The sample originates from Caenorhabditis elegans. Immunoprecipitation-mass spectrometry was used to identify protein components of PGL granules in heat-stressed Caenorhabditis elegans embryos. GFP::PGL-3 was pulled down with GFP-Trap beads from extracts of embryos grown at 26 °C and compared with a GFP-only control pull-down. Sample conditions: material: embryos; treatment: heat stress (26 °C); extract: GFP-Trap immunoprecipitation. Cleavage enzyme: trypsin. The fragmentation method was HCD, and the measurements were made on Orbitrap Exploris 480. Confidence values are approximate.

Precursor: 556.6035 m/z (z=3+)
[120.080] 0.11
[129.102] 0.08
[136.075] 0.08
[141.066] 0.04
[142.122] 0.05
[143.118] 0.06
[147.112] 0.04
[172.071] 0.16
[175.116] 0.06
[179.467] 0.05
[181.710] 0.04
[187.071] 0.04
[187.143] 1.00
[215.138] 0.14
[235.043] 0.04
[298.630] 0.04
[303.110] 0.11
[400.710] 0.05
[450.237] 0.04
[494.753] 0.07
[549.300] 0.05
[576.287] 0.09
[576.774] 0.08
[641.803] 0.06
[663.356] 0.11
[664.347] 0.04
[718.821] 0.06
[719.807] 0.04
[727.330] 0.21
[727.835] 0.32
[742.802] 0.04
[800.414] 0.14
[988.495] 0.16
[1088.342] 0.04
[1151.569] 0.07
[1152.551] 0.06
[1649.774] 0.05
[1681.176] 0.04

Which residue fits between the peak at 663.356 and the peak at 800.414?
A residue mass of 137.059, that of histidine (H), matches the observed gap of 137.058.

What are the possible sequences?
- TIGNMYSTHNVQFR: secure

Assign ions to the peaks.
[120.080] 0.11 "F immonium"
[129.102] 0.08 "?"
[136.075] 0.08 "Y immonium"
[141.066] 0.04 "?"
[142.122] 0.05 "?"
[143.118] 0.06 "?"
[147.112] 0.04 "?"
[172.071] 0.16 "GN internal"
[175.116] 0.06 "y_1"
[179.467] 0.05 "?"
[181.710] 0.04 "?"
[187.071] 0.04 "?"
[187.143] 1.00 "a_2"
[215.138] 0.14 "b_2"
[235.043] 0.04 "?"
[298.630] 0.04 "?"
[303.110] 0.11 "GNM internal"
[400.710] 0.05 "y_6++"
[450.237] 0.04 "?"
[494.753] 0.07 "y_8++"
[549.300] 0.05 "?"
[576.287] 0.09 "y_9++"
[576.774] 0.08 "?"
[641.803] 0.06 "y_10++"
[663.356] 0.11 "y_5"
[664.347] 0.04 "?"
[718.821] 0.06 "y_12-NH3++"
[719.807] 0.04 "?"
[727.330] 0.21 "y_12++"
[727.835] 0.32 "y_12++ isotope"
[742.802] 0.04 "?"
[800.414] 0.14 "y_6"
[988.495] 0.16 "y_8"
[1088.342] 0.04 "?"
[1151.569] 0.07 "?"
[1152.551] 0.06 "?"
[1649.774] 0.05 "?"
[1681.176] 0.04 "?"